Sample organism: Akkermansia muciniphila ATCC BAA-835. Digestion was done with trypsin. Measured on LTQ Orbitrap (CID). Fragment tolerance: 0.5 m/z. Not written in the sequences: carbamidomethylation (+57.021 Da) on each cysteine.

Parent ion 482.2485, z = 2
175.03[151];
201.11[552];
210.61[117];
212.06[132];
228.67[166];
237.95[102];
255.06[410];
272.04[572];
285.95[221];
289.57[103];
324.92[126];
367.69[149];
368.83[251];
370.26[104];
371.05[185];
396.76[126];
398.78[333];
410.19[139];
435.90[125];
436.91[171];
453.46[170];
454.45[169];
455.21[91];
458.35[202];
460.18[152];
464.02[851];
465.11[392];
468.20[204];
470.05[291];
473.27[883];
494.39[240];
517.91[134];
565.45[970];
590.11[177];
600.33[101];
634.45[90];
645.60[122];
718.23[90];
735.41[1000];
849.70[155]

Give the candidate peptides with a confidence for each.
DIGLADFGR
Confidence: highly likely

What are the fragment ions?
y1+ = 175.03; y5+ = 565.45; y7+ = 735.41; b3+ = 285.95; b5+ = 470.05; y7-NH3+ = 718.23; a2+ = 201.11; precursor-H2O++ = 473.27

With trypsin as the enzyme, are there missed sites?
The peptide contains none.

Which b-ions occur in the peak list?
b3 and b5.